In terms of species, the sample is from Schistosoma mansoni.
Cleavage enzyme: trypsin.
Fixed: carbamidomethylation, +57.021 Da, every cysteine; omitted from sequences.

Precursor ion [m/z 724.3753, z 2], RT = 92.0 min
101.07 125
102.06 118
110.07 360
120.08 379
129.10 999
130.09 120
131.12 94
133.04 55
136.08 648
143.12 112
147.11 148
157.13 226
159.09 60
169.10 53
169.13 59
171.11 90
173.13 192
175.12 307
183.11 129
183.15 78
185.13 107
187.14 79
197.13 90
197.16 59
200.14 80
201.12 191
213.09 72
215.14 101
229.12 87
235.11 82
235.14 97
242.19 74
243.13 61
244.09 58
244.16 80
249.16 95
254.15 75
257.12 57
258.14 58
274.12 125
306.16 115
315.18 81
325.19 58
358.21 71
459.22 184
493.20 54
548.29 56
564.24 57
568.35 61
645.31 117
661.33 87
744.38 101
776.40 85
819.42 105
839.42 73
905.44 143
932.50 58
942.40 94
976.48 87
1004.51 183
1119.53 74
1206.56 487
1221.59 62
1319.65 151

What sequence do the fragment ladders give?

Charge 2+ and m/z 724.3753 put the neutral mass of the precursor at 1446.736 Da.

Here is the y series, read from the C-terminus and starting from water plus a proton (19.018):
y1 175.12: +156.10 = R
y2 306.16: +131.04 = M
y4 548.29: +242.13 = a gap, perhaps E + L/I, or K + N
y6 776.40: +228.11 = a gap, perhaps D + L/I, or E + V, or M + P
y7 905.44: +129.04 = E
y8 1004.51: +99.07 = V
y9 1119.53: +115.02 = D
y10 1206.56: +87.03 = S
y11 1319.65: +113.09 = L/I
What is left from the last y ion to MH+: 128.09 = K

So far the sequence reads KLSDVE<gap 228.11><gap 242.13>MR, with masses in place of the unread parts. Read L as L or I.

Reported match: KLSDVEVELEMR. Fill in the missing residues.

228.11 = VE (calculated 228.111)
242.13 = LE (calculated 242.127)
Calculated mass 1446.739 Da; observed 1446.736 Da.

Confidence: 0.99
Annotation: 102.06 is imm(E); 175.12 is y1; 242.19 is b2; 306.16 is y2; 548.29 is y4; 776.40 is y6; 905.44 is y7; 1004.51 is y8; 1119.53 is y9; 1206.56 is y10; 1319.65 is y11